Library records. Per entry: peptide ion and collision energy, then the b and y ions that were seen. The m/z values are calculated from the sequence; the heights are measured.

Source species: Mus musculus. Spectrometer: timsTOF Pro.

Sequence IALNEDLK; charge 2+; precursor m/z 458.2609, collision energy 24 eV
375.224 12 y3
504.266 40 y4
618.309 81 y5
656.325 18 b6
731.393 100 y6
802.430 96 y7

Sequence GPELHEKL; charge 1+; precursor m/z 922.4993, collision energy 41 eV
526.298 66 y4
534.267 100 b5
639.382 18 y5
663.310 46 b6
768.425 21 y6
791.405 59 b7

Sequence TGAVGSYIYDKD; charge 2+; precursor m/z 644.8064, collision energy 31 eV
329.182 14 b4
377.167 30 y3
386.203 48 b5
540.230 61 y4
636.299 41 b7
653.314 100 y5
749.383 36 b8
816.377 39 y6
903.409 12 y7
912.446 27 b9
960.431 86 y8
1027.473 24 b10
1059.499 34 y9

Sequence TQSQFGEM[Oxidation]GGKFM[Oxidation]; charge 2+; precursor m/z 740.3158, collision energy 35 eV
313.122 73 y2
317.146 51 b3
441.217 58 y3
445.204 49 b4
498.238 63 y4
555.260 49 y5
592.273 41 b5
649.294 58 b6
702.295 37 y6
778.337 100 b7
831.338 38 y7
888.359 45 y8
925.372 21 b8
982.393 51 b9
1035.427 42 y9

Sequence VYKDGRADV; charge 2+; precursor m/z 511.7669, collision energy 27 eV
506.261 41 b4
517.273 59 y5
632.300 59 y6
719.383 26 b6
760.395 100 y7
905.448 25 b8
923.458 27 y8

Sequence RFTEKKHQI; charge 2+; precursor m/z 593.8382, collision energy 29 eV
304.177 86 b2
397.219 82 y3
525.314 61 y4
534.267 80 b4
653.409 73 y5
662.362 64 b5
782.452 37 y6
790.457 100 b6
927.516 64 b7

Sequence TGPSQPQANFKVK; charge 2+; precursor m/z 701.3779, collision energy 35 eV
343.161 51 b4
374.276 100 y3
471.220 99 b5
521.345 62 y4
635.388 39 y5
696.331 42 b7
706.425 86 y6
767.368 74 b8
834.483 31 y7
931.536 23 y8
1059.595 57 y9

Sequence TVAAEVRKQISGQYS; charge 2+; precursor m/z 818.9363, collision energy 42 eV
472.240 97 b5
541.225 100 y5
727.410 76 b7
855.505 46 b8
910.463 25 y8
983.563 95 b9